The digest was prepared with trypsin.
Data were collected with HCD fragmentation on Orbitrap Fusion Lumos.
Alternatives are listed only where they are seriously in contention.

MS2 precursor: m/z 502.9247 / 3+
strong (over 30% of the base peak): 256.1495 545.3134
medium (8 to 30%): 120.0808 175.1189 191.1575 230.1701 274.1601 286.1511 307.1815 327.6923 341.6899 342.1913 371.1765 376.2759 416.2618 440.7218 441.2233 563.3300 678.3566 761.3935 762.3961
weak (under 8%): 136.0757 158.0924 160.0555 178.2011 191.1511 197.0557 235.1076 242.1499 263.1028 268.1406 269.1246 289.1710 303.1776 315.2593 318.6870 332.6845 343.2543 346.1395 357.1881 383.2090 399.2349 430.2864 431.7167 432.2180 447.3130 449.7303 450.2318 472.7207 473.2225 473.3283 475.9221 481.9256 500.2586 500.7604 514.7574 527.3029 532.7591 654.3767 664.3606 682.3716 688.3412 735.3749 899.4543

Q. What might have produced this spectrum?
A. [TMT6plex]-LSDHM[Oxidation]DFLQR - secure, 99%

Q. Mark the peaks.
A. {"120.0808": "Imm-F", "158.0924": "y1-NH3", "175.1189": "y1", "230.1701": "intact tag", "235.1076": "internal DF-CO", "242.1499": "internal LQ", "263.1028": "internal DF", "286.1511": "y2-NH3", "303.1776": "y2", "315.2593": "a1", "332.6845": "b4-H2O^2", "341.6899": "b4^2", "343.2543": "b1", "399.2349": "y3-NH3", "416.2618": "y3", "430.2864": "b2", "472.7207": "b6^2", "527.3029": "b3-H2O", "545.3134": "b3", "563.3300": "y4", "654.3767": "a4", "664.3606": "b4-H2O", "678.3566": "y5", "682.3716": "b4", "761.3935": "y6-CH4SO"}